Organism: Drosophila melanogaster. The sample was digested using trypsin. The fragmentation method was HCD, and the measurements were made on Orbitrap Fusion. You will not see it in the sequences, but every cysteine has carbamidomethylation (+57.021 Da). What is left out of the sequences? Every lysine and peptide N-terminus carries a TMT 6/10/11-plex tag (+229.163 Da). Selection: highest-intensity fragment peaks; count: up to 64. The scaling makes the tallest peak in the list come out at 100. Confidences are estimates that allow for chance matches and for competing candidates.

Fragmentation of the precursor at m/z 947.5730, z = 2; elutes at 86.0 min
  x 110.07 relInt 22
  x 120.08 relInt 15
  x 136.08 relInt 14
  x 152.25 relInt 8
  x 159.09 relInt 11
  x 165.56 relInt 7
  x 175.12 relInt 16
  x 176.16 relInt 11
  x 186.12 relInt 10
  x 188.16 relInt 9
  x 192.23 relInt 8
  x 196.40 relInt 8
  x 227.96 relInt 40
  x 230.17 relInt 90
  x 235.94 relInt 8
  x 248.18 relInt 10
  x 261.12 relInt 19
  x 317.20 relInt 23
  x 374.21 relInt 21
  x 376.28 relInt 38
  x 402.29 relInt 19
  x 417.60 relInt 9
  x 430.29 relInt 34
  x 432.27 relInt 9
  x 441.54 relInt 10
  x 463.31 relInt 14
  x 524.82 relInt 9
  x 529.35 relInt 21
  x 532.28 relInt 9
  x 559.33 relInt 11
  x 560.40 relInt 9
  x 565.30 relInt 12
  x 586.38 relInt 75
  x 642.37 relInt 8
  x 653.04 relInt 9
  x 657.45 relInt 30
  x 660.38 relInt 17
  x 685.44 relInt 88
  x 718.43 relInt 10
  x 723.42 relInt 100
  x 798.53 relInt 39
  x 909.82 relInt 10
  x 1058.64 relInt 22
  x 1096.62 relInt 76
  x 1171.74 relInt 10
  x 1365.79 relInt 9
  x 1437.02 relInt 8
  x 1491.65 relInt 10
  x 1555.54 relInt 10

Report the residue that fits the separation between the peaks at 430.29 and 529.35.
It works out to 99.06, which fits valine (V) (residue mass 99.07).

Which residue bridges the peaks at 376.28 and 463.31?
The match is serine (S): gap 87.03, residue mass 87.03.

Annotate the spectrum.
136.08 = Imm-Y; 230.17 = tag ion; 261.12 = internal-PY; 317.20 = b1; 374.21 = internal-IPY; 376.28 = y1; 402.29 = a2; 430.29 = b2; 463.31 = y2; 529.35 = b3; 586.38 = b4; 657.45 = a5; 685.44 = b5; 723.42 = y4; 798.53 = b6; 1058.64 = b8; 1096.62 = y7; 1171.74 = b9; 1365.79 = y10

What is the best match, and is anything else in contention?
SIVGVIPYLPYSK (0.99)